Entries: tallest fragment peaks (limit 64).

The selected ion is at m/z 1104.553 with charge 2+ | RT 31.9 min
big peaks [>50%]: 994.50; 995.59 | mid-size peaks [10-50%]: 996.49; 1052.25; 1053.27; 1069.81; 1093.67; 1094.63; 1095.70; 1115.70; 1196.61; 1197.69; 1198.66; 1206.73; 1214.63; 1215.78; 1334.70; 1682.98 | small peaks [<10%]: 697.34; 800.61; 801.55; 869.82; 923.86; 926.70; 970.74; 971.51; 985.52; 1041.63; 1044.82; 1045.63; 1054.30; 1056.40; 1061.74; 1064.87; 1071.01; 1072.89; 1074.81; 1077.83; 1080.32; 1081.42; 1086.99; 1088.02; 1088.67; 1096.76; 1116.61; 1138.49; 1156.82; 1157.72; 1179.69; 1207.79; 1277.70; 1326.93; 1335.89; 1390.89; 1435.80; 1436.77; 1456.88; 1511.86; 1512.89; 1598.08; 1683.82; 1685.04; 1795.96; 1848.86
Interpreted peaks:
m/z 697.34: y5
m/z 994.50: y8
m/z 1093.67: y9
m/z 1206.73: y10
m/z 1277.70: y11
m/z 1334.70: y12
m/z 1435.80: y13
m/z 1682.98: y15
m/z 1795.96: y16
m/z 1115.70: b12
m/z 1214.63: b13
m/z 1511.86: b16
m/z 985.52: b11-NH3
m/z 1196.61: b13-H2O
m/z 1197.69: b13-NH3
m/z 995.59: y8 iso1
m/z 1094.63: y9 iso1
m/z 1116.61: b12 iso1
m/z 1198.66: b13-NH3 iso1
m/z 1207.79: y10 iso1
m/z 1215.78: b13 iso1
m/z 1335.89: y12 iso1
m/z 1436.77: y13 iso1
m/z 1512.89: b16 iso1
m/z 1683.82: y15 iso1
Peptide matches:
* GIGANLSC[Carbamidomethyl]TGAIVPTVETYER	very likely
Modified residues: carbamidomethylation on C8 | Explained intensity: 62% | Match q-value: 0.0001 | Measured neutral mass: 2207.091 Da | Order taken from the database: G1-N5, S7-C8, P14-V16, E17-R21

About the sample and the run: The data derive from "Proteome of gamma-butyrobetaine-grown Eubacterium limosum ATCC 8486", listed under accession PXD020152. Species sampled: Eubacterium limosum. Sample details: strain: ATCC 8486; genome: CP019962.1; material: cells; treatment: gamma-butyrobetaine as growth substrate; dose: 50 mM; medium: defined anaerobic low salt medium. Proteins were cut into peptides with trypsin. Spectra from Orbitrap Fusion. Fragment m/z values are accurate only to about 0.5.